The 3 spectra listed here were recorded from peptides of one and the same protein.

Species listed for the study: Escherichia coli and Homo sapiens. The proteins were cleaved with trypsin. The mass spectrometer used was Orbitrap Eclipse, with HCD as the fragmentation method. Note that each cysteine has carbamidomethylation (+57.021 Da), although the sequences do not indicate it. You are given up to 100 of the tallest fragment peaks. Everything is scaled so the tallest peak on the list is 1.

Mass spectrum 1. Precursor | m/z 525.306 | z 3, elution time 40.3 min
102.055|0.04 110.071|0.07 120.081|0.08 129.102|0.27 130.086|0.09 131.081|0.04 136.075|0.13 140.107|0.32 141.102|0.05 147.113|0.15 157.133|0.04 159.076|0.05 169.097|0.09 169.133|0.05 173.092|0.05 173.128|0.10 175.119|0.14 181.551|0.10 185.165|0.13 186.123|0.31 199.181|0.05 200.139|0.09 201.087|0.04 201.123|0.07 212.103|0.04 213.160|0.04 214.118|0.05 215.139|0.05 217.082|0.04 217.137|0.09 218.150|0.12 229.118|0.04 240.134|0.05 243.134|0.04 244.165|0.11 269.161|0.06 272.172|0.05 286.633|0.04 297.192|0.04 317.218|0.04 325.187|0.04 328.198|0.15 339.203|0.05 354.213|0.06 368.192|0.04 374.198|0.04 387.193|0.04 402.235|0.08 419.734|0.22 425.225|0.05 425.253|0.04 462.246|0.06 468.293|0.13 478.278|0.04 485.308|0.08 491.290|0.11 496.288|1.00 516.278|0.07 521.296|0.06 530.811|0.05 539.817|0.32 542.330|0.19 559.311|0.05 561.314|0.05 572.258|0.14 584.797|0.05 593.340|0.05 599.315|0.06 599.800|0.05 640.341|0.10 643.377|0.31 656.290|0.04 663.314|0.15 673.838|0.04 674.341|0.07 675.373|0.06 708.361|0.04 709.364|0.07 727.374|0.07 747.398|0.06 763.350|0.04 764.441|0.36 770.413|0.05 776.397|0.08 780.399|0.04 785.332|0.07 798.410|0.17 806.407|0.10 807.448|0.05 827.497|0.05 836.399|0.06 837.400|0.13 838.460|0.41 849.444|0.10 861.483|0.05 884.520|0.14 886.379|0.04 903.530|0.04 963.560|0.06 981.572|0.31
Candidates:
1) KGAAPAPPGK[+56.0262]TGPAVAK | 0.90
Peak identities:
120.081: b3-H2O++
129.102: y1-H2O+
130.086: y1-NH3+
147.113: y1+
169.097: b2-NH3+
186.123: b2+
200.139: y2-H2O+
201.123: y2-NH3+
218.150: y2+
240.134: b3-NH3+
317.218: y3+
325.187: GPAV internal
328.198: b4+
339.203: PGK[+56.0262] internal
425.253: b5+
468.293: a6+
478.278: b6-H2O+
485.308: y5+
491.290: y10++
496.288: b6+
530.811: y11-H2O++
539.817: y11++
542.330: y6+
593.340: b7+
643.377: y7+
827.497: y8+
884.520: y9+
963.560: y10-H2O+
981.572: y10+

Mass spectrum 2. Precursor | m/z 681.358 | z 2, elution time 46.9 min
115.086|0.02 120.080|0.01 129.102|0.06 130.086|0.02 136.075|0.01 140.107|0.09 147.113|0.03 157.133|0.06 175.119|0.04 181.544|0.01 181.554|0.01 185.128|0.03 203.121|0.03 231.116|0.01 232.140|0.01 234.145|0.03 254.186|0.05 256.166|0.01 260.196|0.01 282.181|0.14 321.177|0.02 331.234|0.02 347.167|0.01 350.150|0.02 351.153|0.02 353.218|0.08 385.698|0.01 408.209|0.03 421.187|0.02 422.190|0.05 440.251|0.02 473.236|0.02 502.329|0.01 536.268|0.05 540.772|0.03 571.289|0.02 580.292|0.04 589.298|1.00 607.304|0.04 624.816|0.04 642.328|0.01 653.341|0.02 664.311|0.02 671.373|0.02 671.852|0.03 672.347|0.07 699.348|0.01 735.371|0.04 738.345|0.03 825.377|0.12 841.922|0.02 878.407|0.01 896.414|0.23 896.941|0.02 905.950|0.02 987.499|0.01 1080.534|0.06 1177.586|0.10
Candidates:
1) IAPK[+56.0262]ASMAGASSSK | 0.90
Peak identities:
129.102: y1-H2O+
130.086: y1-NH3+
147.113: y1+
157.133: a2+
185.128: b2+
234.145: y2+
254.186: a3+
256.166: K[+56.0262]A internal
282.181: b3+
321.177: y3+
353.218: APK[+56.0262] internal
408.209: y4+
440.251: PK[+56.0262]AS internal
536.268: y6+
540.772: y11++
571.289: PK[+56.0262]ASM internal
580.292: y12-H2O++
589.298: y12++
607.304: y7+
624.816: y13++
642.328: PK[+56.0262]ASMA internal
672.347: parent-H2O++
738.345: y8+
825.377: y9+
878.407: y10-H2O+
896.414: y10+
1080.534: y11+
1177.586: y12+

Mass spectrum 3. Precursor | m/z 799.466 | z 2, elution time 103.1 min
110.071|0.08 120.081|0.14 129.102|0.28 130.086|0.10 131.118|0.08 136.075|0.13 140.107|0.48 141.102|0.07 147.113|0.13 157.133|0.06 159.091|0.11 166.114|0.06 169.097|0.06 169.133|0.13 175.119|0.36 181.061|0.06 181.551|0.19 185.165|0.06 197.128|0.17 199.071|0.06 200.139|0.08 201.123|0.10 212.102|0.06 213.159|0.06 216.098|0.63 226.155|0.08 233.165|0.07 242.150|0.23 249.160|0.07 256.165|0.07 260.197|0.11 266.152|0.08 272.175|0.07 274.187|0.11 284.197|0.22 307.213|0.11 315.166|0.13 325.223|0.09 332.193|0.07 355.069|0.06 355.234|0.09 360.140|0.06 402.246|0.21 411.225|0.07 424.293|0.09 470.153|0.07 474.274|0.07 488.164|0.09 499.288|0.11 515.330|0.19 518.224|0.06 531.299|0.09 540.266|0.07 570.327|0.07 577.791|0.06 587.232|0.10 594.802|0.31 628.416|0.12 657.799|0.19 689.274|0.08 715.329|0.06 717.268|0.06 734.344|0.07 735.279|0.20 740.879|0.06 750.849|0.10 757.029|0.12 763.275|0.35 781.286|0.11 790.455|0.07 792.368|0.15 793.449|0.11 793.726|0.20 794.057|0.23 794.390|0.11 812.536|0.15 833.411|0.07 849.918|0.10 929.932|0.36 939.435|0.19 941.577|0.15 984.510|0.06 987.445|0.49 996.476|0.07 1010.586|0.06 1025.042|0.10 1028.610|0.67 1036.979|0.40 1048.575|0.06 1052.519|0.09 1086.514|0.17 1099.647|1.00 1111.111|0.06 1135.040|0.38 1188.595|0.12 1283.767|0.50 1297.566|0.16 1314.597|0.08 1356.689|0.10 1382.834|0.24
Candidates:
1) SQVK[+56.0262]ASEK[+56.0262]ILQVR | 0.90
Peak identities:
175.119: y1+
199.071: b2-NH3+
216.098: b2+
274.187: y2+
315.166: b3+
355.234: VK[+56.0262]A internal
402.246: y3+
499.288: b4+
515.330: y4+
570.327: b5+
628.416: y5+
790.455: parent-H2O++
812.536: y6+
941.577: y7+
1028.610: y8+
1099.647: y9+
1283.767: y10+
1382.834: y11+

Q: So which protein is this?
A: Treacle protein (TCOF1, Q13428, Homo sapiens).

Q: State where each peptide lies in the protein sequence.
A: SQVKASEKILQVR (289-301), KGAAPAPPGKTGPAVAK (384-400), IAPKASMAGASSSK (1031-1044).

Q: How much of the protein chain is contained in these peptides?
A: 44 of 1488 residues; coverage 3%.